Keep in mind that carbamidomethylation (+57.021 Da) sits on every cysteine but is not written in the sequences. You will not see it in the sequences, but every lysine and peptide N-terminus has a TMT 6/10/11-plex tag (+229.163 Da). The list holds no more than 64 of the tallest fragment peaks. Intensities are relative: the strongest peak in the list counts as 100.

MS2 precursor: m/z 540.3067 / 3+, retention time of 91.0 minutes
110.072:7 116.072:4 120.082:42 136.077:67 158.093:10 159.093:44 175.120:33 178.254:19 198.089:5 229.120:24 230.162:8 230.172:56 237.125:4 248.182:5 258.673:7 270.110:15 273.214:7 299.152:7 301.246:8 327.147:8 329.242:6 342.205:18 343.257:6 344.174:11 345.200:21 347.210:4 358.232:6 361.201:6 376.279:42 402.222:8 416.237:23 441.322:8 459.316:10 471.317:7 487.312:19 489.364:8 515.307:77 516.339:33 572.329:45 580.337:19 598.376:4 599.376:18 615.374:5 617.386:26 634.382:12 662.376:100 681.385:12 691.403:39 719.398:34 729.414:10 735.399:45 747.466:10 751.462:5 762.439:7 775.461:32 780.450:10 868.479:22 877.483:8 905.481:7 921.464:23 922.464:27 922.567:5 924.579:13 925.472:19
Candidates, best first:
1. DAVFIYTGM(+15.99)K - firm
PTMs: oxidation on M9
Calculated mass: 1617.8842 Da
Precursor mass error: +8.7 ppm
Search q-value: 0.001
Neutral mass: 1617.898 Da
Order taken from the database: G8-M9
Matched peaks:
120.08 → imm F
136.08 → imm Y
230.17 → whole tag
345.20 → b1
376.28 → y1
416.24 → b2
459.32 → y2-CH4SO
487.31 → a3
515.31 → b3
516.34 → y3-CH4SO
580.34 → y3
617.39 → y4-CH4SO
634.38 → a4
662.38 → b4
681.39 → y4
747.47 → a5
775.46 → b5
780.45 → y5-CH4SO

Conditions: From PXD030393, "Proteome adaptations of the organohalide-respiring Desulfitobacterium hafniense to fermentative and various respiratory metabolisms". The sample was sourced from Desulfitobacterium hafniense DCB-2. Sample details: strain: DCB-2; material: cells; extract: OFF-Gel peptide fraction; fraction: 04. For digestion, trypsin was used. Instrument used: Orbitrap Fusion Lumos. Fragmentation used: HCD.